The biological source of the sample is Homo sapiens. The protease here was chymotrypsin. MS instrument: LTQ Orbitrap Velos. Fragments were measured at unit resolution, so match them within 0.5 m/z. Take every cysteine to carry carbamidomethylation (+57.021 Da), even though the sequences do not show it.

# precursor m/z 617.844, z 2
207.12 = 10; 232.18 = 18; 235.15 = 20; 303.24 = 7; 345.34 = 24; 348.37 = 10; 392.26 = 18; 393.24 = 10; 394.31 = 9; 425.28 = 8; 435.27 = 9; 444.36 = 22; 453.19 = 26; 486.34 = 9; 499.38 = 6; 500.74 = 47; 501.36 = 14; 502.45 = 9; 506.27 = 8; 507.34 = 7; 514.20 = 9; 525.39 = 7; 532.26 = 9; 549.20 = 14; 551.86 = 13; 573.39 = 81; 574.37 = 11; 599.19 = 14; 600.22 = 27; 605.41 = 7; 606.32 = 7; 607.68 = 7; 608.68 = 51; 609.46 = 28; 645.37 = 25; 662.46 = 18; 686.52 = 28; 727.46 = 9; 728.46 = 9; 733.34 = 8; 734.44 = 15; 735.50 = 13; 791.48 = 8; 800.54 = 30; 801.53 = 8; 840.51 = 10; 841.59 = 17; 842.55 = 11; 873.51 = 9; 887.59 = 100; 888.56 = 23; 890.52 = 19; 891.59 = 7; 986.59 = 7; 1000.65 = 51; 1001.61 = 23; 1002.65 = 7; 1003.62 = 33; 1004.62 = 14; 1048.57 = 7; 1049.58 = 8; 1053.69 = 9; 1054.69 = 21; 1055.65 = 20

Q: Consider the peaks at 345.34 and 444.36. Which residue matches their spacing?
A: The difference is 99.02, which corresponds to valine (V), residue mass 99.07.

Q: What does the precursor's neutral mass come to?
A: A neutral mass of 1233.673 Da follows from (m/z − 1.00728) × 2.

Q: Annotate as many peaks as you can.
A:
- 207.12: a2
- 232.18: y2
- 235.15: b2
- 345.34: y3
- 348.37: b3
- 435.27: b4
- 444.36: y4
- 500.74: y9^2+
- 532.26: b5-NH3
- 549.20: b5
- 573.39: y5
- 574.37: y5 M+1
- 608.68: prec-H2O^2+
- 645.37: b6-NH3
- 662.46: b6
- 686.52: y6
- 791.48: b7
- 800.54: y7
- 801.53: y7 M+1
- 873.51: b8-NH3
- 887.59: y8
- 888.56: y8 M+1
- 890.52: b8
- 891.59: b8 M+1
- 986.59: b9-NH3
- 1000.65: y9
- 1001.61: y9 M+1
- 1003.62: b9
- 1004.62: b9 M+1
- 1053.69: y10-H2O
- 1054.69: y10-NH3

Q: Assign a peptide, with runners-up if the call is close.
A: YAISNIEVIGR
Probability correct: 99%
Alternatives: n/a